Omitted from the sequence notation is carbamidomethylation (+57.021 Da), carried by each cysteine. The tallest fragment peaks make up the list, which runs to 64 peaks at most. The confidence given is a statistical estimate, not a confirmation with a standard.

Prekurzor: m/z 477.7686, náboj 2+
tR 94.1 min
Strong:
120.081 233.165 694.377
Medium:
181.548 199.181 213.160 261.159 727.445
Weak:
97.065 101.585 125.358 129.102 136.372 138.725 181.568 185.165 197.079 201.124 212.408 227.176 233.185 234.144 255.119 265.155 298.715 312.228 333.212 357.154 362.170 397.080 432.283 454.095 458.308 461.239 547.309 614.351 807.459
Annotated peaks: 234.144 -> y2, 333.212 -> y3, 432.283 -> y4, 547.309 -> y5, 694.377 -> y6, 807.459 -> y7, 261.159 -> b2, 129.102 -> y1-H2O, 265.155 -> y5-H2O(2+), 233.165 -> a2, 362.170 -> internal FDV, 461.239 -> internal FDVV, 120.081 -> F immonium
Top candidate: FLFDVVSK
P(correct): 0.99
Modified residues: none
Formula: C47H71N9O12
Monoisotopic mass: 953.5222 Da
Error: +0.4 ppm
Intensity explained: 72%
Bond coverage: 6 of 7
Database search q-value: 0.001
Observed mass: 953.523 Da
Specificity: one end was not made by the enzyme
Order not shown by the fragments: S7-K8

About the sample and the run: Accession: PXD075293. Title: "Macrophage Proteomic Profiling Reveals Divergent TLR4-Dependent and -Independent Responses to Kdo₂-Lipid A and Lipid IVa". The sample under study is from Mus musculus. Sample details: strain: immortalized bone-marrow-derived macrophages (iBMDM); material: cells; genotype: wild type; treatment: Pam3CSK4 priming then transfected Kdo2-lipid A (double stimulation); time: 6 h priming then 24 h transfection. Proteins were subjected to digestion with trypsin. Spectra were recorded on LTQ Orbitrap Elite using HCD fragmentation.